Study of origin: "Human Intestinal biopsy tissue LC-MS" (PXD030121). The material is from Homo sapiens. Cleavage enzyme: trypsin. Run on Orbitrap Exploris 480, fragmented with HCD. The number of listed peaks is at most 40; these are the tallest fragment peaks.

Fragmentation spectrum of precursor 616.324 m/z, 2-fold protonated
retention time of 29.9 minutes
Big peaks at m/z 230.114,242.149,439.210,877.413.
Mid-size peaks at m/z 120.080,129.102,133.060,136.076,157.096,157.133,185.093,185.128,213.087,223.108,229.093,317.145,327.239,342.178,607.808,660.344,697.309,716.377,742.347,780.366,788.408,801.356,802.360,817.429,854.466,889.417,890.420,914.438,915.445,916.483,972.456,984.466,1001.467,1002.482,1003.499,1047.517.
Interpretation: LAGLPGEYQQR, fairly confident, 90%
Mods: none; Monoisotopic mass: 1230.6357 Da; Backbone bonds with an ion: 4 of 10; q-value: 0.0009; Protein: Protein sidekick-1 (SDK1, Q7Z5N4); Residues: 810-820; Taxon: Homo sapiens; Observed mass: 1230.633 Da; Residues whose order the peaks leave open: L1-A2, G6-R11
Identified fragments:
y6 780.366
y7 877.413
y7++ 439.210
y9 1047.517
b2 185.128
b3 242.149
a2 157.133
p-NH3++ 607.808
imm Y 136.076